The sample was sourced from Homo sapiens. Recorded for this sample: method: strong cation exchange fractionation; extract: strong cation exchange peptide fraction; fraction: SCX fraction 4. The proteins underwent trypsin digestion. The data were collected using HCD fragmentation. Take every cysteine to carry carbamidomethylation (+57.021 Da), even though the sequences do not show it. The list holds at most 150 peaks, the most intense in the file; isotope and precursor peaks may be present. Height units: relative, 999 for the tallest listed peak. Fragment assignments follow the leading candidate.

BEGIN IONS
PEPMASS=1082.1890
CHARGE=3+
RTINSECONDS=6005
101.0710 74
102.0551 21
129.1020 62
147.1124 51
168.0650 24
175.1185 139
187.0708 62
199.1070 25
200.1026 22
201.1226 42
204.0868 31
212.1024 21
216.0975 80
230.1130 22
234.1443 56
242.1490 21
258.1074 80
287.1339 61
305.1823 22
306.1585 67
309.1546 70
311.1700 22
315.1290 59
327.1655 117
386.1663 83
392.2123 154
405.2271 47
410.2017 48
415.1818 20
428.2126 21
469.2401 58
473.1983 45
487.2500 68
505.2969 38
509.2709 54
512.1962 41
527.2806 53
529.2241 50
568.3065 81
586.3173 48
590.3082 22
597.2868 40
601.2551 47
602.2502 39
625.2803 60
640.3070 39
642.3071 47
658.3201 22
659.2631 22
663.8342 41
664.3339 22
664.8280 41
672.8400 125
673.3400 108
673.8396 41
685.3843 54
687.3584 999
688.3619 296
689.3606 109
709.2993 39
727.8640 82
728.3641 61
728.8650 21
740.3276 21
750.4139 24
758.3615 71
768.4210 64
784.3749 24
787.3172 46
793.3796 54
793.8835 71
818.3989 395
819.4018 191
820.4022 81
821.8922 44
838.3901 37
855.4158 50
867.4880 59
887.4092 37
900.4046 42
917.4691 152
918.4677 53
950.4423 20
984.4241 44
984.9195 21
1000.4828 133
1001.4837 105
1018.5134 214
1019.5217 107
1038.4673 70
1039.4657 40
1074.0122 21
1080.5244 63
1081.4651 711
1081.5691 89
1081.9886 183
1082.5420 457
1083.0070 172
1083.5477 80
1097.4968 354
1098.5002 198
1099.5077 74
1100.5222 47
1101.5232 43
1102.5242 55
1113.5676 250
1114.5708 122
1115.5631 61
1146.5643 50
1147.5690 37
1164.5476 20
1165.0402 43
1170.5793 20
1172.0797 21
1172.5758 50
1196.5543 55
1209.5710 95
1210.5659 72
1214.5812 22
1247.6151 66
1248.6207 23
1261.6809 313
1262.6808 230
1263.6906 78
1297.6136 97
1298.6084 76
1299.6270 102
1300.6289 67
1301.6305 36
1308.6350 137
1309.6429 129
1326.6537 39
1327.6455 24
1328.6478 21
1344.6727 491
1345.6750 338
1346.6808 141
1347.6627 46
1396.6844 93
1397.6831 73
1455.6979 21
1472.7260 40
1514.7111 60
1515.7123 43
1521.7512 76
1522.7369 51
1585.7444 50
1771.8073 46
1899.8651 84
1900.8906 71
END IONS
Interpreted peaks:
175.12	y1 +R
306.16	y2 +M
405.23	y3 +V
590.31	y5 +GQ
687.36	y6 +P
818.40	y7 +M
917.47	y8 +V
1018.51	y9 +T
1146.56	y10 +Q
1247.62	y11 +T
1344.67	y12 +P
672.84	y12++
1472.73	y13 +Q
258.11	b3 +AAD
315.13	b4 +G
740.33	b8
1000.48	b10 +FI
1113.57	b11 +I
1170.58	b12 +G
1299.63	b13 +E
1514.71	b15 +SQ
1585.74	b16 +A
793.38	b16++
821.89	b17++ +G
1771.81	b18 +E
1899.87	b19 +Q
950.44	b19++
1326.65	y12-H2O
663.83	y12-H2O++
1455.70	y13-NH3
727.86	y13-H2O++
784.37	b16-H2O++
230.11	a3
287.13	a4
187.07	internal-AD
199.11	internal-PT
200.10	internal-QA
201.12	internal-TV
212.10	internal-GPG
216.10	internal-SQ
309.15	internal-QPT-H2O
327.17	internal-QPT
386.17	internal-QAGE
428.21	internal-PTQT
527.28	internal-PTQTV
658.32	internal-PTQTVM
101.07	Q immonium
102.06	E immonium
664.33	y12-H2O++ isotope
673.34	y12++ isotope
673.84	y12++ 2nd isotope
688.36	y6 isotope
689.36	y6 2nd isotope
728.36	y13-H2O++ isotope
728.87	y13-H2O++ 2nd isotope
793.88	b16++ isotope
819.40	y7 isotope
820.40	y7 2nd isotope
918.47	y8 isotope
1001.48	b10 isotope
1019.52	y9 isotope
1114.57	b11 isotope
1147.57	y10 isotope
1248.62	y11 isotope
1300.63	b13 isotope
1301.63	b13 2nd isotope
1327.65	y12-H2O isotope
1328.65	y12-H2O 2nd isotope
1345.68	y12 isotope
1346.68	y12 2nd isotope
1515.71	b15 isotope
Putative IDs:
  AADGPGDRFIIGESQAGEQPTQTVMPGQVMR isolated at M+1	0.90
PTMs: none | Molecular formula: C136H219N41O47S2 | Calculated monoisotopic mass: 3242.5448 Da | Backbone bonds with an ion: 22 of 30 | Protein's organism: Homo sapiens | Order not fixed by the main ion series: A1-D3, P5-R8, F9-I10, S14-Q15, G27-Q28